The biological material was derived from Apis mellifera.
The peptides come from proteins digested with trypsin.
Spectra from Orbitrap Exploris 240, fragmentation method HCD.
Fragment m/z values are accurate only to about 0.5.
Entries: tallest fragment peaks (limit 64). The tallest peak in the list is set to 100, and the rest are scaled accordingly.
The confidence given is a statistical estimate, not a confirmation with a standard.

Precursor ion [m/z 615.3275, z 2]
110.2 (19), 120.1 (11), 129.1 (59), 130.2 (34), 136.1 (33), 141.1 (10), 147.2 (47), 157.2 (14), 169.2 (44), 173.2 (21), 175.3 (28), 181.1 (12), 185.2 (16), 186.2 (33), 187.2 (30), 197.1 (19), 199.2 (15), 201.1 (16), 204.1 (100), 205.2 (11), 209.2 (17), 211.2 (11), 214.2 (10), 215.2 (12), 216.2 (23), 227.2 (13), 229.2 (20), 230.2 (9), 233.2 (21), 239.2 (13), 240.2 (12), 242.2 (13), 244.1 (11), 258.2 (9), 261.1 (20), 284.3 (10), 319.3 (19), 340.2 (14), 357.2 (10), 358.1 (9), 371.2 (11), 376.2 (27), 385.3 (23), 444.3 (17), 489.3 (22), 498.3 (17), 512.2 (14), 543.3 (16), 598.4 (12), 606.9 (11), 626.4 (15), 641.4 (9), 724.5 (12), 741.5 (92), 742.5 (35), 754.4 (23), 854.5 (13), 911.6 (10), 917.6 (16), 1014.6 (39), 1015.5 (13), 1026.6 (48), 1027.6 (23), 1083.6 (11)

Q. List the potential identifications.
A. RVEIQDLGDGK (99%)

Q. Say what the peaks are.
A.
mz,ion
129.1,a1
147.2,y1
186.2,y2-H2O
204.1,y2
239.2,b2-NH3
319.3,y3
376.2,y4
385.3,b3
489.3,y5
498.3,b4
598.4,a5
626.4,b5
724.5,b6-NH3
741.5,b6
742.5,b6 M+1
854.5,b7
911.6,b8
1026.6,b9
1027.6,b9 M+1
1083.6,b10

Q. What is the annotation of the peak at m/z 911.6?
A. The m/z 911.6 peak is b8, meaning the first 8 residues (RVEIQDLG), charge 1+.